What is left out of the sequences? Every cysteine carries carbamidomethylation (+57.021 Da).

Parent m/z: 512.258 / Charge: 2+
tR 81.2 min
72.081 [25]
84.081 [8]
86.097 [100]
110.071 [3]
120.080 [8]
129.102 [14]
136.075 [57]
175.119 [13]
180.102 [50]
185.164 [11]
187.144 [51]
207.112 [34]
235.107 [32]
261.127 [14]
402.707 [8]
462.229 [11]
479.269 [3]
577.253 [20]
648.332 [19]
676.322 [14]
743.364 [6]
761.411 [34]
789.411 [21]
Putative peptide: YALVDTGER, 0.99
Calculated monoisotopic mass: 1022.5033 Da
Bond coverage: 5 of 8
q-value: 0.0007
Protein's organism: Pseudomonas putida
Order not fixed by the main ion series: Y1-A2, T6-E8
What each peak is: immonium L/I (86.097) | immonium Y (136.075) | a2+ (207.112) | b2+ (235.107) | immonium V (72.081) | y7+ (789.411) | y5+ (577.253) | y6+ (676.322) | y1+ (175.119) | y4+ (462.229)

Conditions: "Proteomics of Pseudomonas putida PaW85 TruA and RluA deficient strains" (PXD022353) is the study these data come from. This sample is of Pseudomonas putida KT2440 origin. Recorded for this sample: strain: PaW85 (KT2440 isogenic); material: whole cells; genotype: rluA deletion; medium: M9 glucose + casamino acids; time: mid-log phase. Digestion was done with trypsin. What were the spectra measured on? LTQ Orbitrap XL.